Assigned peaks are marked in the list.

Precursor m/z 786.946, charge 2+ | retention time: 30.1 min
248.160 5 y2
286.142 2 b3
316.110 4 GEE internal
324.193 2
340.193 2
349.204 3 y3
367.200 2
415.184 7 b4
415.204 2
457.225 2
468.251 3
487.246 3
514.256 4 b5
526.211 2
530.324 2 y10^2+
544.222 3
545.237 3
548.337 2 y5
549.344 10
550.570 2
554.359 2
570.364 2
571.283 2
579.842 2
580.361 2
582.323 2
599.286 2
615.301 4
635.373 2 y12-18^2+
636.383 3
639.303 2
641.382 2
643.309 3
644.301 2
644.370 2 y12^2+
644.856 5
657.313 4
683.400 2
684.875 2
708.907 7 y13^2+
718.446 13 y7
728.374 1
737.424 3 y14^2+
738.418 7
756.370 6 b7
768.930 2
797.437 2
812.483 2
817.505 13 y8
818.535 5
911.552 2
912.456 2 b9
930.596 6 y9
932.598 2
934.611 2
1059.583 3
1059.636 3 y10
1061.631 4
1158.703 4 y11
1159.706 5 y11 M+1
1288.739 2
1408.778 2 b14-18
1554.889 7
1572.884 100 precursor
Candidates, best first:
  VGEEVEIVGIKATTK (99%)
PTMs: none
Elemental formula: C69H121N17O24
Intensity explained: 63%
Cleavages seen: 12 of 14
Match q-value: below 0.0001
Measured neutral mass: 1571.877 Da

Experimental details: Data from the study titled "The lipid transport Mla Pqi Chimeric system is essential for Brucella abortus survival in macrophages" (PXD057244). Origin (species): Brucella abortus. Sample conditions: material: cell lysate; extract: Strep-tag affinity pull-down of MpcA (MagStrep XT beads). The proteins underwent trypsin digestion. Tandem mass spectra were obtained on timsTOF Pro.